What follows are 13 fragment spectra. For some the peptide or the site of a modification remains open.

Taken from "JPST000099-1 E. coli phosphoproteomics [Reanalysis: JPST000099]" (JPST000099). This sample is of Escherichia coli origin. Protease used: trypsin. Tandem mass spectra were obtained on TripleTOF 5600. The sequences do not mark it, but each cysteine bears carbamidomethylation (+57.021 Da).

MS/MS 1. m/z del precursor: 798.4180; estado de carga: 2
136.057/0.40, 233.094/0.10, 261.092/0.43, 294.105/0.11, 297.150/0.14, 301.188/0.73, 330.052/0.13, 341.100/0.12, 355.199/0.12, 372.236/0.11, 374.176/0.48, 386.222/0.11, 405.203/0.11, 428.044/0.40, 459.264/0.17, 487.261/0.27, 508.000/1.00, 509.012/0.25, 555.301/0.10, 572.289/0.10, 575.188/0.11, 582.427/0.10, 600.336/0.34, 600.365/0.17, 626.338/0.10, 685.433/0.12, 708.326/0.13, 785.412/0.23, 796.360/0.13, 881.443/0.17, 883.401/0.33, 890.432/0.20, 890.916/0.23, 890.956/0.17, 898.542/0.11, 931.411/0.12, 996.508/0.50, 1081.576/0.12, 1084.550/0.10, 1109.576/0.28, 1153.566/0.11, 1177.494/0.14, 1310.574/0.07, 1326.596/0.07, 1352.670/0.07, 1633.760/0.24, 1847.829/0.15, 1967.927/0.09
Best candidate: MELLLLSNST(+79.97)LPGK
P(correct): 0.40
Also possible: MELLLLSNS(+79.97)TLPGK (0.40); MELLLLS(+79.97)NSTLPGK (0.20)
Fragment ions for the first candidate:
mz,ion
301.19,y3
796.36,y7
883.40,y8
1109.58,y10
261.09,b2
374.18,b3
487.26,b4
600.34,b5
785.41,y8-H3PO4
233.09,a2
459.26,a4

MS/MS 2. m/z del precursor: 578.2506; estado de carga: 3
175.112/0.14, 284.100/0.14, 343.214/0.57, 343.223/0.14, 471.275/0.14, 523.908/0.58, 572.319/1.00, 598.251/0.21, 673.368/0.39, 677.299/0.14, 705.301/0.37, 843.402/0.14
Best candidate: YHFEQSS(+79.97)TTTQPAR
P(correct): 0.45
Also possible: YHFEQS(+79.97)STTTQPAR (0.30); YHFEQSST(+79.97)TTQPAR (0.10)
Fragment ions for the first candidate:
mz,ion
343.21,y3
471.28,y4
572.32,y5
673.37,y6
705.30,b5

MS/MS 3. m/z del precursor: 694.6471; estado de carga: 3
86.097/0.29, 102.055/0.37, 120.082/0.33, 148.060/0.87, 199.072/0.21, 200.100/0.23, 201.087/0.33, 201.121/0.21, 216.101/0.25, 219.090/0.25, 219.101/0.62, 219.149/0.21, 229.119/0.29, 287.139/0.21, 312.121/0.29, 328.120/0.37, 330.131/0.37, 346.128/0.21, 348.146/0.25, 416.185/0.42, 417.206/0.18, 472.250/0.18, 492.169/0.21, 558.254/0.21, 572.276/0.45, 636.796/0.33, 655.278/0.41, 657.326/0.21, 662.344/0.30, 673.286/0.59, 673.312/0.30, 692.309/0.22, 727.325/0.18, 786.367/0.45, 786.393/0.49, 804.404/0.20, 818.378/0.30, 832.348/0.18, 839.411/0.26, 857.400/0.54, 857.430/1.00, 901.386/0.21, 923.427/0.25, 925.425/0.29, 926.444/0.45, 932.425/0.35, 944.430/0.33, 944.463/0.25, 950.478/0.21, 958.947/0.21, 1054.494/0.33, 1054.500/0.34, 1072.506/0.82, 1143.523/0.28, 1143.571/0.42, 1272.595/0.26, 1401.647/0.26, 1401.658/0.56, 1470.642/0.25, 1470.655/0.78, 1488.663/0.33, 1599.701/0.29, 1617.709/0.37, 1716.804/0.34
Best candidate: EGRSQDLASQAEESFVEAE
P(correct): 0.99
Also possible: nothing close
Calculated mass: 2080.9185 Da
Explained intensity: 57%
Fragment ions:
mz,ion
148.06,y1
219.10,y2
348.15,y3
558.25,b5
673.29,b6
786.37,b7
857.40,b8
944.43,b9
1072.51,b10
1143.52,b11
572.28,b11 2+
1272.60,b12
636.80,b12 2+
1401.65,b13
1488.66,b14
818.38,b15 2+
932.43,b17 2+
201.09,y2-H2O
330.13,y3-H2O
655.28,b6-H2O
839.41,b8-H2O
926.44,b9-H2O
1054.49,b10-H2O
692.31,b13-H2O 2+
1470.64,b14-H2O
1617.71,b15-H2O
1716.80,b16-H2O
923.43,b17-H2O 2+
958.95,b18-H2O 2+
102.06,a1
229.12,internal DL
346.13,internal EES
86.10,immonium L/I
120.08,immonium F

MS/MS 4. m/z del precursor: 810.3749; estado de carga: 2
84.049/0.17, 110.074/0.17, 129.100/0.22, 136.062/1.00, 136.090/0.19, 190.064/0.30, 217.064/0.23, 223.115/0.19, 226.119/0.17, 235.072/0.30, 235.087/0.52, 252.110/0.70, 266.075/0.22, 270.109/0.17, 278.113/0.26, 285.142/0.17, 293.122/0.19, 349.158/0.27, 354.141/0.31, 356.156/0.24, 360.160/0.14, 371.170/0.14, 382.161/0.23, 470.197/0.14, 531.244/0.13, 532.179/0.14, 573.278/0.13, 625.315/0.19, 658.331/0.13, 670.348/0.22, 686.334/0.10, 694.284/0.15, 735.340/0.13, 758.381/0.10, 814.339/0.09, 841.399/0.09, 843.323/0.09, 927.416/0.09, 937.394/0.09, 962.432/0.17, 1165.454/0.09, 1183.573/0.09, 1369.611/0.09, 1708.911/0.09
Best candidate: NHFASEYIYNAYK
P(correct): 0.60
Also possible: nothing close
Fragment ions:
mz,ion
658.33,y5
252.11,b2
962.43,b8
235.09,b2-NH3
110.07,immonium H

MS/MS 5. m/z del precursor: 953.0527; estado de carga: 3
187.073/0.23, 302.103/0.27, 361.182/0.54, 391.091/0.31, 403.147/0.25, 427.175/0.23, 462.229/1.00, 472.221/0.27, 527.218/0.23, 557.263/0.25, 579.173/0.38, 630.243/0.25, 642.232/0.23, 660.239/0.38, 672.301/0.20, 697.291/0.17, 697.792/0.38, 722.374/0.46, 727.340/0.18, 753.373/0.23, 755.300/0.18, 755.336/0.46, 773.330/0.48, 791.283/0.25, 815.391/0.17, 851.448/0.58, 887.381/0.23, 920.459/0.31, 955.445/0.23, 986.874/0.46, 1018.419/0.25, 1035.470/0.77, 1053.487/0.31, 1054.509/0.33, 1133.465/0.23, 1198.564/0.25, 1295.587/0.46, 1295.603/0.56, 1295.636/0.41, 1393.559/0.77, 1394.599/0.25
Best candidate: TDADAADLITSDCDPYDS(+79.97)EFITGER
P(correct): 0.90
Also possible: nothing close
Calculated mass: 2856.1321 Da
Explained intensity: 49%
Fragment ions:
mz,ion
361.18,y3
462.23,y4
722.37,y6
1018.42,y8
1133.47,y9
1393.56,y11
697.29,y11 2+
403.15,b4
660.24,b7
773.33,b8
920.46,y8-H3PO4
1035.47,y9-H3PO4
1295.59,y11-H3PO4
527.22,b6-H2O
642.23,b7-H2O
187.07,internal DA
391.09,internal DCD

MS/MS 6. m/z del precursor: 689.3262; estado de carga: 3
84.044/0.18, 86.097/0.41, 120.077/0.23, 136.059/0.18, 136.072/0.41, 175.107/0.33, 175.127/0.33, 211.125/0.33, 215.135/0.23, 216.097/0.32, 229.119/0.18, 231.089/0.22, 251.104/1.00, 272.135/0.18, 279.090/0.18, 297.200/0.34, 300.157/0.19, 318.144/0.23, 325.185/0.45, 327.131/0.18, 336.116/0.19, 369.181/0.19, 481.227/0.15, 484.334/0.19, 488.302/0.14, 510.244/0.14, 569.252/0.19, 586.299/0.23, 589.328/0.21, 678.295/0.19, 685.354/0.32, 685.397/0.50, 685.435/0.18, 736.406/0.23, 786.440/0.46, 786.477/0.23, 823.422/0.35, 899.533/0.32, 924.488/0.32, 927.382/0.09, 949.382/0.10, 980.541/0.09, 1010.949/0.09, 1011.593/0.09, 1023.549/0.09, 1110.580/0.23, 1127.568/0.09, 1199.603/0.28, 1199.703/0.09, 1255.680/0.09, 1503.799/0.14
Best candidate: DYGVGSDVYSVTSFTELAR
P(correct): 0.90
Also possible: nothing close
Calculated mass: 2064.9640 Da
Explained intensity: 26%
Fragment ions:
mz,ion
589.33,y5
736.41,y6
823.42,y7
924.49,y8
1023.55,y9
1110.58,y10
336.12,b3
251.10,a2
84.04,immonium E-H2O
86.10,immonium L/I

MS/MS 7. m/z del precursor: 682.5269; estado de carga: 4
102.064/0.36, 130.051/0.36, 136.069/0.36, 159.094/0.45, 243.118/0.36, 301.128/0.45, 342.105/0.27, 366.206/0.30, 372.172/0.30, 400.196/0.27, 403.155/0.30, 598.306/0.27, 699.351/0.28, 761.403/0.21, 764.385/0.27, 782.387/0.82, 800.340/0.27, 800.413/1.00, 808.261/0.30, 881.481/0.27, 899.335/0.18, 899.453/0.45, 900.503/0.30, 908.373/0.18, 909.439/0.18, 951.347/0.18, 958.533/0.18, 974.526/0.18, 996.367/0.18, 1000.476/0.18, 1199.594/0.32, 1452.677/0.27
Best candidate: WTDNAEPTEDS(+79.97)SDYHVTTSQHAR
P(correct): 0.30
Also possible: WTDNAEPTEDSS(+79.97)DYHVTTSQHAR (0.20); WT(+79.97)DNAEPTEDSSDYHVTTSQHAR (0.15); WTDNAEPT(+79.97)EDSSDYHVTTSQHAR (0.15)
Fragment ions for the first candidate:
mz,ion
598.31,y5
699.35,y6
800.41,y7
899.45,y8
1199.59,y10
403.16,b3
782.39,y7-H2O
400.20,internal YHV
159.09,immonium W

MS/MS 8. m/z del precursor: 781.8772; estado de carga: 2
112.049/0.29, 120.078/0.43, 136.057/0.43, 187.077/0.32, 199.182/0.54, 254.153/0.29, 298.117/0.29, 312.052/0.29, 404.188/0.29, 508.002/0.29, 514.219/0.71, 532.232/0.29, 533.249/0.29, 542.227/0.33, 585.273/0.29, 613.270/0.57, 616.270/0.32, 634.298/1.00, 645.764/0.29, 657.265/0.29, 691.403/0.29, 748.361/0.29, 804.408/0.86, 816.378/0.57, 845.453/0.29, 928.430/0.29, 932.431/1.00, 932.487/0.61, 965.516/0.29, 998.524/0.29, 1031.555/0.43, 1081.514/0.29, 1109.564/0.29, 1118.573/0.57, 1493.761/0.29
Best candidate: (-17.03)-QWFSVQGITEDNR
P(correct): 0.90
Also possible: nothing close
Calculated mass: 1561.7161 Da
Explained intensity: 24%
Fragment ions:
mz,ion
404.19,y3
932.43,y8
298.12,b2
816.38,b7
616.27,y5-H2O
613.27,b5-H2O
120.08,immonium F

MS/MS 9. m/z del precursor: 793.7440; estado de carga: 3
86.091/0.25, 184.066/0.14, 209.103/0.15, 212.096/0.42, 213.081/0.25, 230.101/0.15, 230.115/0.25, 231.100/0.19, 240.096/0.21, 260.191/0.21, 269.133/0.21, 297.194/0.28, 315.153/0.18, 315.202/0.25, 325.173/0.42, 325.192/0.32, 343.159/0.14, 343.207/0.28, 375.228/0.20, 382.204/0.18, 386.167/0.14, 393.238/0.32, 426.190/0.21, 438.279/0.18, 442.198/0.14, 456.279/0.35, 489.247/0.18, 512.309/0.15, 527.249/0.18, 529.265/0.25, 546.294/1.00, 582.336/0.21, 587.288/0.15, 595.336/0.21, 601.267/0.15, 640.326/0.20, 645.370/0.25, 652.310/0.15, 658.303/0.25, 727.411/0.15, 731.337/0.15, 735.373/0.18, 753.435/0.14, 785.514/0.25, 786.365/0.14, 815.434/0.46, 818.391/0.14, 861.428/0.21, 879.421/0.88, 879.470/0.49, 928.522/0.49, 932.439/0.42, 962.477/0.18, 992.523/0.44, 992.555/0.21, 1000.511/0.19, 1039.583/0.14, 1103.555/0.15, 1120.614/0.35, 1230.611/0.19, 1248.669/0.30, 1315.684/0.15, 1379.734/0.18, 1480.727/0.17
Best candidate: GATLIGSGIETMQQISM(+15.99)VGNDLK
P(correct): 0.90
Also possible: nothing close
Calculated mass: 2378.1821 Da
Explained intensity: 41%
Fragment ions:
mz,ion
375.23,y3
546.29,y5
645.37,y6
879.42,y8
992.52,y9
1480.73,y13
962.48,y18 2+
230.12,b3
343.21,b4
456.28,b5
529.27,y5-NH3
815.43,y8-CH4SO
861.43,y8-H2O
928.52,y9-CH4SO
1103.56,y10-NH3
1230.61,y11-H2O
1315.68,y12-CH4SO
325.19,b4-H2O
438.28,b5-H2O
582.34,b7-H2O

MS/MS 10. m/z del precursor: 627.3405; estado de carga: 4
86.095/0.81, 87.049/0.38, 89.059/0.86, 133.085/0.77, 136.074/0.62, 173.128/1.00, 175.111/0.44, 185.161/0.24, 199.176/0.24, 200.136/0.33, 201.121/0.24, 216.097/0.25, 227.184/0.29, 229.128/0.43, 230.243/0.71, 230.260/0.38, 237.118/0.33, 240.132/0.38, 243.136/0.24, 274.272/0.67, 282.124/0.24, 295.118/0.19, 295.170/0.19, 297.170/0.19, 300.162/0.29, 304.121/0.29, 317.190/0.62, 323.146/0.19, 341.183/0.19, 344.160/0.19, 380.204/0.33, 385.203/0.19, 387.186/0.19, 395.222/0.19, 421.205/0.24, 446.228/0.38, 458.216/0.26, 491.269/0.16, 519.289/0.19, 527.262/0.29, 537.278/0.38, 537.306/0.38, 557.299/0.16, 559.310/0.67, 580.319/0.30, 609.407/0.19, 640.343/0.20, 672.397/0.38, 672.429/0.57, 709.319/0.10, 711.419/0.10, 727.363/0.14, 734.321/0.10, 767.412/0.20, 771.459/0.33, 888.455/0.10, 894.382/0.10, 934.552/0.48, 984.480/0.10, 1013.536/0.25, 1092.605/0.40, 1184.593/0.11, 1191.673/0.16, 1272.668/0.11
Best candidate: SITGPAAFIETNIVGTYVLLEAAR
P(correct): 0.90
Also possible: nothing close
Calculated mass: 2505.3479 Da
Explained intensity: 42%
Fragment ions:
mz,ion
317.19,y3
446.23,y4
559.31,y5
672.40,y6
771.46,y7
934.55,y8
1092.61,y10
1191.67,y11
201.12,b2
229.13,y2-NH3
300.16,y3-NH3
341.18,b4-H2O
580.32,b7-H2O
727.36,b8-H2O
1184.59,b12-H2O
173.13,a2
240.13,internal PAA
385.20,internal LEAA
421.21,internal VGTY
458.22,internal IETN
86.10,immonium L/I
136.07,immonium Y

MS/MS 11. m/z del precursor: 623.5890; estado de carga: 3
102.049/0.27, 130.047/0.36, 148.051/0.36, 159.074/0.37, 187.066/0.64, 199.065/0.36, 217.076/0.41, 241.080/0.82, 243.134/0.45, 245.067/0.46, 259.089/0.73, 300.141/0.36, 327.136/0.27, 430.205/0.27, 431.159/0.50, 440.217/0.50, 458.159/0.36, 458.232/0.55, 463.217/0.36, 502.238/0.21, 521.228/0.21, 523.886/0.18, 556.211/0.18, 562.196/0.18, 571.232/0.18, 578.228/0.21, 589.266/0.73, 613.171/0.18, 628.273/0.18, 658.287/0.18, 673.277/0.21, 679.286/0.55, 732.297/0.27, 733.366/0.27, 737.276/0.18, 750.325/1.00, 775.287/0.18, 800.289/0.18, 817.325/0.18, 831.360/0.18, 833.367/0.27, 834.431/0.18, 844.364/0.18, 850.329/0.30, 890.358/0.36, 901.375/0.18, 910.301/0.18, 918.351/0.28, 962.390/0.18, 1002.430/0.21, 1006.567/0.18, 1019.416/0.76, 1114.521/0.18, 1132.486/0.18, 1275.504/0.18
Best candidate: DAISAMWDELEEDSEE
P(correct): 0.90
Also possible: nothing close
Calculated mass: 1867.7306 Da
Explained intensity: 29%
Fragment ions:
mz,ion
850.33,y7
458.23,b5
589.27,b6
890.36,b8
1019.42,b9
1132.49,b10
259.09,y2-H2O
440.22,b5-H2O
159.07,a2
431.16,internal WDE
562.20,internal MWDE

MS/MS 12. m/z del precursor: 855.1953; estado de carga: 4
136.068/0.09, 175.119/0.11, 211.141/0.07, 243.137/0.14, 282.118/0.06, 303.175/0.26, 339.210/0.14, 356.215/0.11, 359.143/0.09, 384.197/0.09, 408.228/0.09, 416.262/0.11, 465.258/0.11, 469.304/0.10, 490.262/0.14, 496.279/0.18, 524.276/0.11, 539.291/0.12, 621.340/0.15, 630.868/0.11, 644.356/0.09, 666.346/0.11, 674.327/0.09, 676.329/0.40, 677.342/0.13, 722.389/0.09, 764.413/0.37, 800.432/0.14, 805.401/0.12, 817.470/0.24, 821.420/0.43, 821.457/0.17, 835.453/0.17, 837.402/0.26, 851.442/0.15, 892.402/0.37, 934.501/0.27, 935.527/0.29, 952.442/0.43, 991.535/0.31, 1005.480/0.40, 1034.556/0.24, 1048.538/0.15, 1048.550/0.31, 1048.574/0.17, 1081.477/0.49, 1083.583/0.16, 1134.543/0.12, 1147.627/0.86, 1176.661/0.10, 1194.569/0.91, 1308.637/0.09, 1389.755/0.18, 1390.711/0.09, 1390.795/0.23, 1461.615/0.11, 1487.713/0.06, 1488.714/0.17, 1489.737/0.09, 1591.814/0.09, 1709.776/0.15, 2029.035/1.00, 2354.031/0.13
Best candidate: NVHLSGGVGIGGVLEPLQANPTIIEDNCFIGAR
P(correct): 0.99
Also possible: nothing close
Calculated mass: 3416.7511 Da
Explained intensity: 54%
Fragment ions:
mz,ion
175.12,y1
303.18,y3
416.26,y4
837.40,y7
952.44,y8
1081.48,y9
1194.57,y10
2029.04,y18
764.41,b8
821.42,b9
934.50,b10
991.54,b11
496.28,b11 2+
1048.55,b12
1147.63,b13
630.87,b14 2+
1389.76,b15
800.43,b17 2+
1487.71,y13-H2O
1488.71,y13-NH3
243.14,internal LE
621.34,internal PLQANP

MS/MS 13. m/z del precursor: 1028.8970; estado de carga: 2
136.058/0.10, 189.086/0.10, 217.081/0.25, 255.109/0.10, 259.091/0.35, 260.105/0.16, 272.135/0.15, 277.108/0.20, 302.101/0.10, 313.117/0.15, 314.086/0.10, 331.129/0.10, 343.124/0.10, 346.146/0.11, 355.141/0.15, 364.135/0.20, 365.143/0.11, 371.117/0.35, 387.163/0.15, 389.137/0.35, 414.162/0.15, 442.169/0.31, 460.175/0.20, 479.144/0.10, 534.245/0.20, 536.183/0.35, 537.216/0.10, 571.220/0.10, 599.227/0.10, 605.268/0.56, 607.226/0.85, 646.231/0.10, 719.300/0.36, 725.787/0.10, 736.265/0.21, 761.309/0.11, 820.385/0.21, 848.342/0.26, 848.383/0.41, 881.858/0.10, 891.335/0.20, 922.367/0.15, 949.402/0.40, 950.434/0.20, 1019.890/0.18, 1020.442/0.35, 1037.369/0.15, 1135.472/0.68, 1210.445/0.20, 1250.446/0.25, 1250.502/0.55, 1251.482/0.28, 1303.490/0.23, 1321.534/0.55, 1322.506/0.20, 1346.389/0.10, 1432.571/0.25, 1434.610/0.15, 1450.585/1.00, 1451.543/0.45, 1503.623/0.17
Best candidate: RDDFANETADDAEAGDSEE
P(correct): 0.99
Also possible: nothing close
Calculated mass: 2055.7777 Da
Explained intensity: 56%
Fragment ions:
mz,ion
277.11,y2
364.14,y3
536.18,y5
607.23,y6
736.27,y7
1037.37,y10
272.14,b2
387.16,b3
605.27,b5
848.34,b7
949.40,b8
1020.44,b9
1135.47,b10
1250.50,b11
1321.53,b12
1450.59,b13
725.79,b13 2+
761.31,b14 2+
259.09,y2-H2O
255.11,b2-NH3
1432.57,b13-H2O
1503.62,b14-H2O
881.86,b17-H2O 2+
1019.89,prec-H2O 2+
189.09,internal SE-CO
217.08,internal SE
302.10,internal ADD